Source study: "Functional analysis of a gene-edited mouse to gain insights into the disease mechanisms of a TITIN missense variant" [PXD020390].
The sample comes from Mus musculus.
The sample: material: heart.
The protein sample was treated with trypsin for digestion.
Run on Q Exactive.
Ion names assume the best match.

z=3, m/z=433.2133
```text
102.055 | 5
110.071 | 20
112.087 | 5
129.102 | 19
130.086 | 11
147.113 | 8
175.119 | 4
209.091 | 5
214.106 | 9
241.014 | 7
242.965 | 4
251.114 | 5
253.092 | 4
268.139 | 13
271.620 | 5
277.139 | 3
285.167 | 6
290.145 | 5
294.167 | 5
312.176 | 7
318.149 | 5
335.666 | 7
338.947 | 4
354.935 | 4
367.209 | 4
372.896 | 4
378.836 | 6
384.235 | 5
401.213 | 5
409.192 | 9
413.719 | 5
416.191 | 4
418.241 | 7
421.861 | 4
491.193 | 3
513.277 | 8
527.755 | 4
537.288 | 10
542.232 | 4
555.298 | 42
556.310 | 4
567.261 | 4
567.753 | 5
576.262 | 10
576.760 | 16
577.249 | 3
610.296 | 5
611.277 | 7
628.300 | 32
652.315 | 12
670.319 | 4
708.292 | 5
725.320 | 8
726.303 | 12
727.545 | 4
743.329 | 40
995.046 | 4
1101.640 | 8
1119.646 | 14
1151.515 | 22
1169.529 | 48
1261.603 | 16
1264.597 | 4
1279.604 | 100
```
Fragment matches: 147.113 -> y1 | 418.241 -> y3 | 555.298 -> y4 | 670.319 -> y5 | 335.666 -> y5++ | 285.167 -> b2 | 384.235 -> b3 | 513.277 -> b4 | 628.300 -> b5 | 743.329 -> b6 | 1151.515 -> b9 | 576.262 -> b9++ | 129.102 -> y1-H2O | 130.086 -> y1-NH3 | 401.213 -> y3-NH3 | 537.288 -> y4-H2O | 652.315 -> y5-H2O | 268.139 -> b2-NH3 | 367.209 -> b3-NH3 | 610.296 -> b5-H2O | 611.277 -> b5-NH3 | 725.320 -> b6-H2O | 726.303 -> b6-NH3 | 567.261 -> b9-H2O++ | 567.753 -> b9-NH3++ | 253.092 -> int. DH | 294.167 -> int. HR | 409.192 -> int. DHR | 102.055 -> imm E | 110.071 -> imm H | 112.087 -> imm R-NH3
Top candidate: QRVEDDHRDK
Reliability: 0.99
Mods: none; Elemental formula: C51H84N20O20; Theoretical neutral mass: 1296.6171 Da; Error: +0.8 ppm; Explained intensity: 52%; Cleavages seen: 7 of 9; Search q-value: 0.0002; Protein: Microtubule-associated protein (Map4, A0A0G2JFH2); Order taken from the database: Q1-R2, R8-D9